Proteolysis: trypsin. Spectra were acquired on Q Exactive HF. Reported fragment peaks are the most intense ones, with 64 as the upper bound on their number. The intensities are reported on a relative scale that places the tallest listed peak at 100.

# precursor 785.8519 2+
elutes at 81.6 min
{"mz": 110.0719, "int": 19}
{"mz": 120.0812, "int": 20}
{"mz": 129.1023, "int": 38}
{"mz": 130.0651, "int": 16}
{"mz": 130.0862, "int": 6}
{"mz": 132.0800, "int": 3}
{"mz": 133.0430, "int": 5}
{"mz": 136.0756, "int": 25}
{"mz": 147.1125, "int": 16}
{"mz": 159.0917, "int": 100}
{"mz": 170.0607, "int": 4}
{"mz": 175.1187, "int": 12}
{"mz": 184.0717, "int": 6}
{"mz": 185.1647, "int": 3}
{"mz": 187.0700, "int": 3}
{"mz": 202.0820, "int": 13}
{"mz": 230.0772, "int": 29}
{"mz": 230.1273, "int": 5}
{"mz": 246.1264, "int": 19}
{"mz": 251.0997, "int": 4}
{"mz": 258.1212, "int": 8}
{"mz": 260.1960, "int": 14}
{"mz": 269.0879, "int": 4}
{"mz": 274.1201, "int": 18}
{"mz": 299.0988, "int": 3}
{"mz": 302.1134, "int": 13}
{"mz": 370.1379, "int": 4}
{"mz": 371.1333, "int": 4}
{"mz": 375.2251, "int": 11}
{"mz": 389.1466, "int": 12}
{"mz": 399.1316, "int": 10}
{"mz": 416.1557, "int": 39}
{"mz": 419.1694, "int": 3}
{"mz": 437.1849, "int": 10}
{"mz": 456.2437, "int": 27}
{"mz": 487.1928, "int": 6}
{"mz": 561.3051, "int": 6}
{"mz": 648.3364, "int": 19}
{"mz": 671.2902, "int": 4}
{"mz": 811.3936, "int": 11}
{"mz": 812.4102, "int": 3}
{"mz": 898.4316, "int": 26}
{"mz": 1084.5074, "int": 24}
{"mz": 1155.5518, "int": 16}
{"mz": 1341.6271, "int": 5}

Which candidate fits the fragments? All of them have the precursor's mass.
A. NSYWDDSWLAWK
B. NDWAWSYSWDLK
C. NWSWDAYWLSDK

B - NDWAWSYSWDLK. Totals of matched b and y ions: 2 for A, 13 for B and 3 for C.

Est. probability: 99%
Peak labels: 129.1023 is y(1)-H2O | 130.0862 is y(1)-NH3 | 136.0756 is immonium Y | 147.1125 is y(1) | 159.0917 is immonium W | 202.0820 is a(2) | 230.0772 is b(2) | 260.1960 is y(2) | 274.1201 is WS internal | 302.1134 is DW internal | 371.1333 is SWD-H2O internal | 375.2251 is y(3) | 389.1466 is SWD internal | 399.1316 is b(3)-NH3 | 416.1557 is b(3) | 419.1694 is WSY-H2O internal | 437.1849 is WSY internal | 487.1928 is b(4) | 561.3051 is y(4) | 648.3364 is y(5) | 811.3936 is y(6) | 898.4316 is y(7) | 1084.5074 is y(8) | 1155.5518 is y(9) | 1341.6271 is y(10)